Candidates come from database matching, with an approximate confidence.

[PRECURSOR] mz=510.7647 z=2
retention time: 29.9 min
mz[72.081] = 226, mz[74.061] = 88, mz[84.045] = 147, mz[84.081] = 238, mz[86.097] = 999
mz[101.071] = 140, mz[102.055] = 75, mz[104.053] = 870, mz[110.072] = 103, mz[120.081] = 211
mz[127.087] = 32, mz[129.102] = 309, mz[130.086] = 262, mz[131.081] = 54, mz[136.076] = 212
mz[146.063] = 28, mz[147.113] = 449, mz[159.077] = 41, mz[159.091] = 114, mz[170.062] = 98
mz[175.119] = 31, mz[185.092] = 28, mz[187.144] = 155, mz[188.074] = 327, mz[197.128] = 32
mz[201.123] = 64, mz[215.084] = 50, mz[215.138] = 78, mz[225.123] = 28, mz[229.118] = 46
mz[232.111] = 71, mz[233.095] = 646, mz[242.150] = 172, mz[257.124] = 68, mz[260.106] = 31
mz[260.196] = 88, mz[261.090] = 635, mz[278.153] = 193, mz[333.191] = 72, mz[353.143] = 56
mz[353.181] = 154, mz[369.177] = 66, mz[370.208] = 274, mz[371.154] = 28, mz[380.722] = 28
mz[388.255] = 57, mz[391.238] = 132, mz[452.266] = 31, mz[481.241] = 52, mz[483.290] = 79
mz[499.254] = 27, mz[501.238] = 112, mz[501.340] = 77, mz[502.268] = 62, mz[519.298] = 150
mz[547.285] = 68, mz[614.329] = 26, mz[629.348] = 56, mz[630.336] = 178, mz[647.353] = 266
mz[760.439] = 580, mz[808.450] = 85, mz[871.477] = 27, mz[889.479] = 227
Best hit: MEIQQIMK 99%
Modifications: none; Chemical formula: C43H77N11O13S2; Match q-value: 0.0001; From protein: glutamine--fructose-6-phosphate transaminase (isomerizing) (NEZAVI_LOCUS15056, A0A9P0MXF1); Protein positions: 322-329; Observed mass: 1019.515 Da; Order taken from the database: none
Interpreted peaks:
  84.045 Imm-E-H2O
  84.081 Imm-K-NH3
  86.097 Imm-L/I
  101.071 Imm-Q
  102.055 Imm-E
  104.053 Imm-M
  129.102 y1-H2O
  130.086 y1-NH3
  147.113 y1
  233.095 a2
  242.150 IQ internal
  257.124 QQ internal
  261.090 b2
  278.153 y2
  370.208 IQQ internal
  380.722 y6++
  391.238 y3
  483.290 IQQI internal
  499.254 EIQQ internal
  502.268 y4-NH3
  519.298 y4
  647.353 y5
  760.439 y6
  871.477 y7-H2O
  889.479 y7

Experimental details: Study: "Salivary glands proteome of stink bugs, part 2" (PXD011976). organism=Nezara viridula. The sample: material: salivary glands; sex and stage: mature female; extract: soluble protein extract, trypsin digest. Cleaved with trypsin. MS/MS acquired on Q Exactive Plus.